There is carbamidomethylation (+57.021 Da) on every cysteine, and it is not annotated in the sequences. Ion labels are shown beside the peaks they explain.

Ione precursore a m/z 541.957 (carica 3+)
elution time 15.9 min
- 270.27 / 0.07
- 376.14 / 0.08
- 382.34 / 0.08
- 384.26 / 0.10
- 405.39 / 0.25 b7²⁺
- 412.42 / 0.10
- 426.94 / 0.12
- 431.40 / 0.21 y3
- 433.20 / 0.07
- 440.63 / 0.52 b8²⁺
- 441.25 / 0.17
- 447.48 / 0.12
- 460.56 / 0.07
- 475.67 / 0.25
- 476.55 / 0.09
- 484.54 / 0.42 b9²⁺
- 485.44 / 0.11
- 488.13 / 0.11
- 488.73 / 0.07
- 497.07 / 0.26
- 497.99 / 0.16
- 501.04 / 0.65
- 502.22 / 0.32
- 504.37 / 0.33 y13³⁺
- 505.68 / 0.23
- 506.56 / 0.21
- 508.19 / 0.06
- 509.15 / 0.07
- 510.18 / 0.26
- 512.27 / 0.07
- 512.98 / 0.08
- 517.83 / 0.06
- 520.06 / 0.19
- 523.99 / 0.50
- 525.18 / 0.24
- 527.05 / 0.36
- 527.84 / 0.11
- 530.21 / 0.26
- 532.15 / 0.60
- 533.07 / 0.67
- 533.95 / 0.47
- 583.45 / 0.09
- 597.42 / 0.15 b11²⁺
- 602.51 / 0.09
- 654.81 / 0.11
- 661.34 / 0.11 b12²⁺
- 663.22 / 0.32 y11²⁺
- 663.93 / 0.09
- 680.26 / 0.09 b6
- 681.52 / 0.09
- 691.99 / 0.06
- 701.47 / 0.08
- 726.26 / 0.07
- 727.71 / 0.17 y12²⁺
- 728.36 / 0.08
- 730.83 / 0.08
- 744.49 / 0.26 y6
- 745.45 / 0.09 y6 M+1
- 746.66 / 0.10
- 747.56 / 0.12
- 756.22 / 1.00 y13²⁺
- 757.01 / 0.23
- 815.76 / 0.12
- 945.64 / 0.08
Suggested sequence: IGESRHEASIIQQR [99%]
Modified residues: none; Molecular formula: C67H114N24O23; Share of listed intensity explained: 30%; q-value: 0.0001; Observed mass: 1622.849 Da; Residues whose order the peaks leave open: S4-H6, Q13-R14

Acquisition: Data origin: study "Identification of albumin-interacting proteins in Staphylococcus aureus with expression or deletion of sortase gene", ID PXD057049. Organism of origin: Staphylococcus aureus. Proteins were cut into peptides with trypsin. The mass spectrometer used was LTQ Orbitrap Elite, with CID as the fragmentation method. Expect fragment mass errors of up to 0.5 m/z.